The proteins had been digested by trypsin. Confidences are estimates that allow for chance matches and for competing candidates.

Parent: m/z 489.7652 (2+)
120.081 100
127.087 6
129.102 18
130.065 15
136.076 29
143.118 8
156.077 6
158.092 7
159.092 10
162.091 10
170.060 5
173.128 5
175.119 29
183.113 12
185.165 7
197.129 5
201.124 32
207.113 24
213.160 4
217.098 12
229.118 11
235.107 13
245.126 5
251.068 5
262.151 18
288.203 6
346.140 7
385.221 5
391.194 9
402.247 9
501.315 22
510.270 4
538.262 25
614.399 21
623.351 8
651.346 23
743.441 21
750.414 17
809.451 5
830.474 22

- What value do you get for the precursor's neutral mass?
  977.516 Da, from (m/z − 1.00728) × 2.

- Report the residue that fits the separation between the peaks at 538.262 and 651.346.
  The peaks are 113.084 apart, matching leucine or isoleucine (L/I) with residue mass 113.084.

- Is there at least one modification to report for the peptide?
  No, none.

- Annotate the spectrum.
  175.119: y1
262.151: y2
391.194: y3
538.262: y4
651.346: y5
750.414: y6
229.118: b2
158.092: y1-NH3
245.126: y2-NH3
201.124: a2
185.165: VL-CO internal
213.160: VL internal
120.081: F immonium

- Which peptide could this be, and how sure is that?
  1) EVVLFESR, 99%
Apparently also in the isolation window: FSEIVNLR [z=2] - b2 235.107, y2 288.203, y3 402.247, y4 501.315, y5 614.399, y6 743.441, y7 830.474